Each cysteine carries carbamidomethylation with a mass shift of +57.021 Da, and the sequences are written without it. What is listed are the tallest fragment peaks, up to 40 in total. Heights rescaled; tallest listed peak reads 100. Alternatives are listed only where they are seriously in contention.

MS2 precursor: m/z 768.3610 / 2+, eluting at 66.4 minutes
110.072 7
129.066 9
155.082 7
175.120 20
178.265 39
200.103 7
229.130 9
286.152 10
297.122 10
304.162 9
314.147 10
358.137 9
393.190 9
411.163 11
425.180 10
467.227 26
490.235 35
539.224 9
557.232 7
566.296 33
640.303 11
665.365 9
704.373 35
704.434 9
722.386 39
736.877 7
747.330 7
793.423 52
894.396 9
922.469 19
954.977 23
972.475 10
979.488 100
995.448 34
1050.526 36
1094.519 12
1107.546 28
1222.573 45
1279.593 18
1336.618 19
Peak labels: b2 (129.066), y1 (175.120), b3 (200.103), y2-H2O (286.152), y2 (304.162), b5 (314.147), b6-H2O (411.163), y3 (467.227), b8-H2O (539.224), b8 (557.232), y4 (566.296), y13++ (640.303), y5 (665.365), y6-H2O (704.373), y6 (722.386), y7 (793.423), y8 (922.469), y9 (979.488), y10 (1050.526), y11 (1107.546), y12 (1222.573), y13 (1279.593), y14 (1336.618)
First choice: GAAGGN(+0.98)GAGEAGVVYER
Est. probability: 99%
Close rivals: none found
Chemical formula: C63H98N20O25 | Matched intensity: 69% | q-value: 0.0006 | From protein: Hypothetical conserved protein (RHE_CH03849, Q2K3J0) | Location: 2121-2137

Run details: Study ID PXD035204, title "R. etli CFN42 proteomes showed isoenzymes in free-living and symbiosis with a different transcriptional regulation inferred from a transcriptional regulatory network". Sample: Rhizobium etli CFN 42. The sample: strain: CFN42; material: bacteroids from root nodules; setting: symbiosis with Phaseolus vulgaris; time: 18 days post-inoculation. Proteins were cut into peptides with trypsin. Note that the data were acquired on LTQ with HCD fragmentation.